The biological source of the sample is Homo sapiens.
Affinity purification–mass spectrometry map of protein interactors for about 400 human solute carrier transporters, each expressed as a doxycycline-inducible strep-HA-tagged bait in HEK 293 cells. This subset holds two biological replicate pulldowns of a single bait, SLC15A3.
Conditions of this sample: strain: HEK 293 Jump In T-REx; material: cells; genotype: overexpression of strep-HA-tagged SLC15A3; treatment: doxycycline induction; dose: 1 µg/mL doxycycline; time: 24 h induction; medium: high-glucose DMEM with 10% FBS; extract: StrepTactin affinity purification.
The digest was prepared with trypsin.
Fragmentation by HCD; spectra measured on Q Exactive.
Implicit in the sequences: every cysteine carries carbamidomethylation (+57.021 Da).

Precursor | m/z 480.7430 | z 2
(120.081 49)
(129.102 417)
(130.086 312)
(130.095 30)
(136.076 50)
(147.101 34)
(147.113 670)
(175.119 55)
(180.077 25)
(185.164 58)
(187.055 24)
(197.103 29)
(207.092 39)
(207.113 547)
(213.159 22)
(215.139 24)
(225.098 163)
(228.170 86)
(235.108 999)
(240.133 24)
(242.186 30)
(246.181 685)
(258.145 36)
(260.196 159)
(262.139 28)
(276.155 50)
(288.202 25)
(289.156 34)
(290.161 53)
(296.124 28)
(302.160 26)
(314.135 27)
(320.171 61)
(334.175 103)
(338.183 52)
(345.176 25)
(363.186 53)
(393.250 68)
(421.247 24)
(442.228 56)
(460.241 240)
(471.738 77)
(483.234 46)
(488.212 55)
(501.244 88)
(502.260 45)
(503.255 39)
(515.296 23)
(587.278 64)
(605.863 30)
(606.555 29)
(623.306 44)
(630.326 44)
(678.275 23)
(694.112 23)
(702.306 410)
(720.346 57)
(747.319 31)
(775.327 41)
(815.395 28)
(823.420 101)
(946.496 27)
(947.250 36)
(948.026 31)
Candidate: HSIYPSEK
Match confidence: 0.99
Modified residues: none
Calculated mass: 959.4712 Da
Matched intensity: 38%
Bonds covered: 7 of 7
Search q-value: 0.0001
From protein: G-protein coupled receptor-associated protein LMBRD2 (LMBRD2, Q68DH5)
Taxon: Homo sapiens
Observed mass: 959.471 Da
Marked peaks:
m/z 147.113: y1 +K
m/z 276.155: y2 +E
m/z 363.186: y3 +S
m/z 460.241: y4 +P
m/z 623.306: y5 +Y
m/z 823.420: y7 +SI
m/z 225.098: b2 +HS
m/z 338.183: b3 +I
m/z 501.244: b4 +Y
m/z 129.102: y1-18
m/z 130.086: y1-17
m/z 258.145: y2-18
m/z 345.176: y3-18
m/z 442.228: y4-18
m/z 320.171: b3-18
m/z 483.234: b4-18
m/z 197.103: a2
m/z 471.738: p-18^2+
m/z 296.124: internal-PSE-18
m/z 314.135: internal-PSE
m/z 136.076: imm(Y)